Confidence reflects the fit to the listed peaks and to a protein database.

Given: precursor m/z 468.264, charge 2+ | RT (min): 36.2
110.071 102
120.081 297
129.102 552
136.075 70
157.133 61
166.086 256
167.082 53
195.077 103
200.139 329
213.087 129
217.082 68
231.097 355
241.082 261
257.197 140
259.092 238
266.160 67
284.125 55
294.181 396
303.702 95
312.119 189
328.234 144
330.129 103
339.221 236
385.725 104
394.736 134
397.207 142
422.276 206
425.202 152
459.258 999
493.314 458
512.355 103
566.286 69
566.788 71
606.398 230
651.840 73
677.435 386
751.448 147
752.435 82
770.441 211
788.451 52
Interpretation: EEALAKKF [high, 99%]
Modifications: none | Chemical formula: C43H70N10O13 | Monoisotopic mass: 934.5124 Da | Explained intensity: 76% | Backbone bonds with an ion: 6 of 7 | Taxon: Homo sapiens | Precursor neutral mass: 934.513 Da | Residues whose order the peaks leave open: none
Matched peaks: Imm-F at 120.08; y1 at 166.09; internal AK at 200.14; a2 at 231.10; b2-H2O at 241.08; internal KK at 257.20; b2 at 259.09; y2 at 294.18; y5^2 at 303.70; b3-H2O at 312.12; internal AKK at 328.23; b3 at 330.13; y6^2 at 339.22; b7^2 at 385.73; y7-H2O^2 at 394.74; y3 at 422.28; b4-H2O at 425.20; precursor-H2O^2 at 459.26; y4 at 493.31; y5 at 606.40; y6 at 677.44; b7-H2O at 752.44; b7 at 770.44

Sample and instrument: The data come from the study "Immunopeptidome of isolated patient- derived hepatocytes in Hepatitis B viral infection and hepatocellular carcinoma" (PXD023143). Sampled organism(s): Homo sapiens. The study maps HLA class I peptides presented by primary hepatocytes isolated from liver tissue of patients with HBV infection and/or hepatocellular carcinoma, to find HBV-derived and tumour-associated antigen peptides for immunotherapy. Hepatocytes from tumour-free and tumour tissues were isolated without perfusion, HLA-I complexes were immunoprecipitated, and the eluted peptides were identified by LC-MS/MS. Proteolytic digestion was not part of the sample preparation. The instrument was Orbitrap Fusion Lumos, and the fragmentation method was HCD.